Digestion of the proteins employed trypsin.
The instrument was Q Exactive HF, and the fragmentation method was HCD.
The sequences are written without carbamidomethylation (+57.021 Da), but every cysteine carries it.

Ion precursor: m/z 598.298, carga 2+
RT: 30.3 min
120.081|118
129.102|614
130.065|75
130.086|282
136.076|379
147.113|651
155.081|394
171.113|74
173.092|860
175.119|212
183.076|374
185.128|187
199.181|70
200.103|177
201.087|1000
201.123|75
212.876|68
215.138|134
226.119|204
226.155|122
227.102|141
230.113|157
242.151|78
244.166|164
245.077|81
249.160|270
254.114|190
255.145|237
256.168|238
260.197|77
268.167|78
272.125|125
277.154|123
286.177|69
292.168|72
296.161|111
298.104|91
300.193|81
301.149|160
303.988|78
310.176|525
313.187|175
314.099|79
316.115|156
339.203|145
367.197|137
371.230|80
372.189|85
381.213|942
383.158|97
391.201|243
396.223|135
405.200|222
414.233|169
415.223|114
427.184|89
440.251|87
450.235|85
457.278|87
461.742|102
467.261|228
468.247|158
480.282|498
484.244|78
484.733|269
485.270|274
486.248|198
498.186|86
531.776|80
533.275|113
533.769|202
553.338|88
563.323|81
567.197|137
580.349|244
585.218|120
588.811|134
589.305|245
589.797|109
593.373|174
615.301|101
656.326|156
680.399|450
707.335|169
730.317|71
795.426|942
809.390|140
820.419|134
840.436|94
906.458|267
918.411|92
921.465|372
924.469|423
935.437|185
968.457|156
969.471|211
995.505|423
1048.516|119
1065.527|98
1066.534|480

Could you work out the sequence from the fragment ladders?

The precursor has m/z 598.298 and charge 2+, which gives a neutral mass of 1194.581 Da.

Take water plus a proton (19.018) as the start and read the y series from the C-terminus:
y1 147.113: +128.095 = K
y2 310.176: +163.063 = Y
y3 381.213: +71.037 = A
y4 480.282: +99.069 = V
y6 680.399: +200.117 = a gap, perhaps L/I + S, or T + V
y7 795.426: +115.027 = perhaps D
y8 924.469: +129.043 = E
y9 995.505: +71.036 = A
y10 1066.534: +71.029 = A
Delta (MH+ - last y): 129.05 = E

b-ion series, N-terminus onward, starting at 1.007 (a proton):
b2 201.087: +200.080 = a gap, perhaps A + E
b3 272.125: +71.038 = A

Partial sequence: EAAE<gap 115.027><gap 200.117>VAYK.

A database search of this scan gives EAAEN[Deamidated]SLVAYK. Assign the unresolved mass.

N[Deamidated] weighs 115.027, for the gap of 115.027.
SL weighs 200.116, for the gap of 200.117.
Its calculated mass is 1194.577 Da, and the precursor gives 1194.581.

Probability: 0.99
Assignments:
- y1-H2O+, 129.102
- y1-NH3+, 130.086
- imm(Y), 136.076
- y1+, 147.113
- VA internal, 171.113
- a2+, 173.092
- b2-H2O+, 183.076
- b2+, 201.087
- SL internal, 201.123
- EN[Deamidated] internal, 245.077
- b3-H2O+, 254.114
- b3+, 272.125
- y2-H2O+, 292.168
- AEN[Deamidated]-H2O internal, 298.104
- SLV internal, 300.193
- y2+, 310.176
- AEN[Deamidated] internal, 316.115
- SLVA internal, 371.230
- y3+, 381.213
- b4-H2O+, 383.158
- y4+, 480.282
- b5-H2O+, 498.186
- y10++, 533.769
- b6-H2O+, 585.218
- y6+, 680.399
- y7+, 795.426
- y8-H2O+, 906.458
- y8+, 924.469
- y9+, 995.505
- y10+, 1066.534